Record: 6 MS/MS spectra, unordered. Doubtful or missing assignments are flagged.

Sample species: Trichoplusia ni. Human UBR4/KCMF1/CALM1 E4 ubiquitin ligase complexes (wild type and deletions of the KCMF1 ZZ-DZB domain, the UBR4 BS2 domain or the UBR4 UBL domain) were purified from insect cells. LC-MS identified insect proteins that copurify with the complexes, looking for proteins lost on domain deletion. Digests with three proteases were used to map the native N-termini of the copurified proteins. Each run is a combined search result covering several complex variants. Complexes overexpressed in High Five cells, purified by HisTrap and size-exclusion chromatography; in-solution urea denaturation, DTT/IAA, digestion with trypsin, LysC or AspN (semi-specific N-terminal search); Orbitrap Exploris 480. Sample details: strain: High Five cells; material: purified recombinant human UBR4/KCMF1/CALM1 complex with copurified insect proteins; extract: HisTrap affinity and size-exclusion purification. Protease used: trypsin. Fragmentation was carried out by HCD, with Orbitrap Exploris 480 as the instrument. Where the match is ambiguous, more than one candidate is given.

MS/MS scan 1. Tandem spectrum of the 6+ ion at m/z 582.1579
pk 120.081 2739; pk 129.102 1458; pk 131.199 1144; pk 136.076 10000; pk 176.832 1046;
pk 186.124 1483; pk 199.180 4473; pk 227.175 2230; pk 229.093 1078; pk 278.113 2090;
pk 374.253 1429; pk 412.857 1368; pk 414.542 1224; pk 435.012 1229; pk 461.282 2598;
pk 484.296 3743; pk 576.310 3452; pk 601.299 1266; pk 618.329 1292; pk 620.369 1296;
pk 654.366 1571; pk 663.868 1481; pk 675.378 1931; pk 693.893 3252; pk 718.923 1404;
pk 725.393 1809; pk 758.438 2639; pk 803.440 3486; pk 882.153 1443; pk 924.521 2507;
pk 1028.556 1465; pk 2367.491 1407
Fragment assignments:
374.253,y3
461.282,y4
576.310,y5
675.378,y6
803.440,y8
924.521,y25(3+)
227.175,b2
618.329,b5
129.102,y1-H2O
601.299,b5-NH3
199.180,a2
229.093,internal NN
278.113,internal YN
120.081,imm. F
136.076,imm. Y
Best match: LLYNNVSNFARLAITLVHLKEFQGAVDSARK
ID confidence: 90%

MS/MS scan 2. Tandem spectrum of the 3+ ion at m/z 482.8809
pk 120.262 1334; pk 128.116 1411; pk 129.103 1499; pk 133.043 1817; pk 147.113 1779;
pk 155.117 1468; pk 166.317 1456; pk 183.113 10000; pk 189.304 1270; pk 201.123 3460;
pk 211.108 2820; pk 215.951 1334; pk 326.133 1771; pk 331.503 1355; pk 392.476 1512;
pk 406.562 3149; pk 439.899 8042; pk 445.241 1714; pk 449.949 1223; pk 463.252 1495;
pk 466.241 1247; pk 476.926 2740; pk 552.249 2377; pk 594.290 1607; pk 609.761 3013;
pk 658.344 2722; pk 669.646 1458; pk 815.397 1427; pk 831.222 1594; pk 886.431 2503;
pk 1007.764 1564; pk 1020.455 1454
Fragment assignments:
147.113,y1
463.252,y5
815.397,y8
886.431,y9
552.249,y11(2+)
609.761,y12(2+)
129.103,y1-H2O
445.241,y5-H2O
211.108,b2-H2O
326.133,b3-H2O
201.123,a2
133.043,imm. C(cam)
Best match: EVDGC[Carbamidomethyl]ASHQAGSTK
ID confidence: 90%

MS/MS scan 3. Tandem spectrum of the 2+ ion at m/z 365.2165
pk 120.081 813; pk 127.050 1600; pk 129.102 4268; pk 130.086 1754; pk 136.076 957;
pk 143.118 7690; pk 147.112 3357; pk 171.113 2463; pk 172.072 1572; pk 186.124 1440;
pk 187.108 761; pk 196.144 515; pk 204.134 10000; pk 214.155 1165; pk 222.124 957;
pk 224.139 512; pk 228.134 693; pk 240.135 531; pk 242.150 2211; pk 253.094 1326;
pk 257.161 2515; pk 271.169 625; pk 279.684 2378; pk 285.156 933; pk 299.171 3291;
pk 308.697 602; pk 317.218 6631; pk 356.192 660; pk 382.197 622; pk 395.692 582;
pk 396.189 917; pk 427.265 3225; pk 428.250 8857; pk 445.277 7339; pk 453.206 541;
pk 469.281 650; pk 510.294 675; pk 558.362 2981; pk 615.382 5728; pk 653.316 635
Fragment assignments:
147.112,y1
204.134,y2
317.218,y3
445.277,y4
558.362,y5
279.684,y5(2+)
615.382,y6
172.072,b3
285.156,b4
129.102,y1-H2O
130.086,y1-NH3
186.124,y2-H2O
187.108,y2-NH3
427.265,y4-H2O
428.250,y4-NH3
271.169,y5-NH3(2+)
396.189,b5-NH3
257.161,a4
143.118,internal GL-CO
171.113,internal GL
214.155,internal LQ-CO
228.134,internal GGL
242.150,internal LQ
299.171,internal GLQ
356.192,internal GGLQ
Best match: GGGLQLGK
ID confidence: 95%

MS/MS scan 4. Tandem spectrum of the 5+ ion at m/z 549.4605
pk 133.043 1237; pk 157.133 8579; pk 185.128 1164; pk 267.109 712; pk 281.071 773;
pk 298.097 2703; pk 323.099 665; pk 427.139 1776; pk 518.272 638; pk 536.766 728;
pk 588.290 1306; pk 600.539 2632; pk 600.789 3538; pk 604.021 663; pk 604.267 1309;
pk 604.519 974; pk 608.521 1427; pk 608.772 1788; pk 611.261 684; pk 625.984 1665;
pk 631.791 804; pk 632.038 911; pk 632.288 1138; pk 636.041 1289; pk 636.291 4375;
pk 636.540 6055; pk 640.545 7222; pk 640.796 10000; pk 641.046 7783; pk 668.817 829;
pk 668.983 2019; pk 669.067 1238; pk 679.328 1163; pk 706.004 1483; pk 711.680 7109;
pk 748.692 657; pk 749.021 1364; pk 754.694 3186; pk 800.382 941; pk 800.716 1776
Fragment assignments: no assignments
Best match: unassigned

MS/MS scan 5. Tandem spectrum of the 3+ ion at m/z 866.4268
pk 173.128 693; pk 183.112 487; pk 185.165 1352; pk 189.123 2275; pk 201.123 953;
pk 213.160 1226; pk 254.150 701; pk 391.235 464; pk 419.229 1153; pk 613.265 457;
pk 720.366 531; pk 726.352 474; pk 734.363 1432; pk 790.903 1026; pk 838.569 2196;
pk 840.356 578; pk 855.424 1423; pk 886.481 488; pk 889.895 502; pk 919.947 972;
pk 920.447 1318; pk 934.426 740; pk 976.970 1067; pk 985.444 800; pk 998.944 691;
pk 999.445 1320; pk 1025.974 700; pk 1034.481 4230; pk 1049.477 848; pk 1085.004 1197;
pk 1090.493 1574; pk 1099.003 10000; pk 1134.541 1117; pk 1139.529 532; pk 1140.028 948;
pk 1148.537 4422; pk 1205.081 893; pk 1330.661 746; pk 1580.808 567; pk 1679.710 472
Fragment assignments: no assignments
Best match: no reliable match

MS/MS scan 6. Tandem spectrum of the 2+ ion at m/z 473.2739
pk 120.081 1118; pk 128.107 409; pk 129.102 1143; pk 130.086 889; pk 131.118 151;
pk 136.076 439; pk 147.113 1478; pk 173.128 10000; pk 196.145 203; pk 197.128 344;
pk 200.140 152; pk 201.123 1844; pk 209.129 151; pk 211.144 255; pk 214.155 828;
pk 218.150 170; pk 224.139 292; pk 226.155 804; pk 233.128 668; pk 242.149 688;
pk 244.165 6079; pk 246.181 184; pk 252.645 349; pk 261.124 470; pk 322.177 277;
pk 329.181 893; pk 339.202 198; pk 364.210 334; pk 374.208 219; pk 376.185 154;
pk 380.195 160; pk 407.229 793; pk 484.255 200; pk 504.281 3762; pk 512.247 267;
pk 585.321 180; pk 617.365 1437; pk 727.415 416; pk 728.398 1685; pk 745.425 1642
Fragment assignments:
147.113,y1
244.165,y2
407.229,y3
504.281,y4
252.645,y4(2+)
617.365,y5
745.425,y6
201.123,b2
329.181,b3
129.102,y1-H2O
130.086,y1-NH3
226.155,y2-H2O
728.398,y6-NH3
173.128,a2
211.144,internal LP
214.155,internal LQ-CO
233.128,internal PY-CO
242.149,internal LQ
261.124,internal PY
339.202,internal QLP
374.208,internal LPY
136.076,imm. Y
Best match: SLQLPYPK
ID confidence: 98%